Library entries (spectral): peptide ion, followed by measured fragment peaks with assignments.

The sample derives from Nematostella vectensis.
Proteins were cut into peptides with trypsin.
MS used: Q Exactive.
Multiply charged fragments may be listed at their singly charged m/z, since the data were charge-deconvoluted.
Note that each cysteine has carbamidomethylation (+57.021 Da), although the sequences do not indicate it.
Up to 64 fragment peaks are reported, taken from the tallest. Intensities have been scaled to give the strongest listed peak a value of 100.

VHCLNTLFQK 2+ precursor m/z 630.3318
1259.674, 100
1240.670, 14
1224.631, 7
1160.587, 78 y9
1130.596, 12
1111.620, 86
1094.594, 15
1023.528, 75 y8
1014.571, 37
1006.498, 6 y8-NH3
985.489, 4 b8
983.527, 11
957.537, 6
924.376, 15
896.376, 9
886.461, 4
863.499, 15 y7
852.464, 15
843.400, 13
838.421, 6 b7
829.486, 18
820.406, 4 b7-H2O
753.399, 16
750.418, 7 y6
725.336, 5 b6
716.405, 19
621.835, 6
584.224, 5
572.297, 4
543.291, 4
535.322, 5 y4
472.288, 13
470.764, 4
430.209, 7
422.240, 19 y3
416.297, 36
397.165, 19 b3
396.224, 3
298.097, 5 int HC
288.203, 15
283.140, 14
276.135, 6 int FQ
275.171, 8 y2
258.144, 13 y2-NH3
257.161, 8 y2-H2O
245.128, 7
240.134, 4
237.134, 91 b2
233.164, 4
220.108, 26
217.133, 16
209.139, 19 a2
175.119, 5
166.061, 43
164.118, 4
159.091, 5
155.081, 4
147.113, 17 y1
130.086, 8 y1-NH3
130.065, 5
129.102, 17 y1-H2O
120.081, 31 Imm-F
110.072, 31 Imm-H
101.071, 7 Imm-Q
Reliability: secure, 99%

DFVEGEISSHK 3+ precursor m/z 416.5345
886.431, 10 y8
868.414, 27 y8-H2O
814.420, 11
762.403, 7
757.383, 36 y7
633.363, 25
632.369, 8
619.358, 4
615.351, 3
571.325, 12 y5
532.325, 10
529.309, 6
525.307, 3
504.323, 3
493.251, 7 y9(2+)
458.235, 34 y4
443.717, 9 y8(2+)
395.234, 7
391.237, 7
385.256, 21
379.196, 6 y7(2+)
374.174, 7
371.205, 7 y3
297.156, 27
286.139, 6 int VEG
284.174, 10 y2
272.171, 43
269.161, 12
263.103, 14 b2
260.196, 9
249.160, 6
245.092, 3 b2-H2O
243.134, 8 int EI
235.107, 100 a2
233.165, 8
229.118, 19 int VE
225.098, 16 int SH
217.097, 10
207.112, 6
201.123, 34 int IS
201.087, 17
190.085, 4
187.071, 8 int EG
183.610, 6
183.149, 11
175.119, 24
175.087, 14
173.129, 16 int IS-CO
173.092, 34
171.149, 10
170.061, 5
159.092, 8
155.081, 8
147.113, 23 y1
136.076, 23
132.081, 7
130.086, 11 y1-NH3
130.065, 13
129.103, 20 y1-H2O
120.081, 90 Imm-F
110.072, 20 Imm-H
106.033, 3
104.053, 7
102.055, 30 Imm-E
Reliability: secure, 99%